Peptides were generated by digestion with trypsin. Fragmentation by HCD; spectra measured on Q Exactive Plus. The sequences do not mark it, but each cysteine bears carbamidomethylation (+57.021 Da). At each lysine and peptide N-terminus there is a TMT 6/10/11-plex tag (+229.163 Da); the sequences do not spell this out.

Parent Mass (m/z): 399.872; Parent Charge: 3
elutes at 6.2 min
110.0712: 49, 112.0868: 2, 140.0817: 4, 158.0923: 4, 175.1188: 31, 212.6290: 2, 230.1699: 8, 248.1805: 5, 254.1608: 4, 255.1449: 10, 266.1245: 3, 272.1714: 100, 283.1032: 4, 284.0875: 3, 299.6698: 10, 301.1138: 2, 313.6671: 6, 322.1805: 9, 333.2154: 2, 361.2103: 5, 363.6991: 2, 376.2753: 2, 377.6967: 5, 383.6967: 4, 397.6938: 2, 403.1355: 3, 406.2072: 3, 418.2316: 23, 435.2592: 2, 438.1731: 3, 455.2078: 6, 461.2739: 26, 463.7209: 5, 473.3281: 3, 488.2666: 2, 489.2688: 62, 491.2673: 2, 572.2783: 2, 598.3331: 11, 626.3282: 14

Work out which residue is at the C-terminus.
Arginine, i.e. R.

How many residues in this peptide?
Peptide length = 9 residues.

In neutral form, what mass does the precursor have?
1196.594 Da, the result of (m/z minus 1.00728) times 3.

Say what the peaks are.
110.0712 imm H, 112.0868 imm R-NH3, 158.0923 y1-NH3, 175.1188 y1, 230.1699 intact tag, 254.1608 y2-H2O, 255.1449 y2-NH3, 266.1245 HQ internal, 272.1714 y2, 301.1138 QGD internal, 313.6671 b4++, 333.2154 a1, 361.2103 b1, 377.6967 b5++, 397.6938 b6-NH3++, 406.2072 b6++, 418.2316 b2, 438.1731 HQGD internal, 455.2078 b7-NH3++, 461.2739 a3, 463.7209 b7++, 489.2688 b3, 572.2783 y5, 598.3331 a4, 626.3282 b4

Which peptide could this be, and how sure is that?
MGAHQGDPR
Reliability: firm, 99%
Not ruled out: none in contention

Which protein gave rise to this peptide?
Uncharacterized protein (CTHT_0026990, G0S6V3, Chaetomium thermophilum), residues 391 to 399.

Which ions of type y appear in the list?
y1, y2 and y5.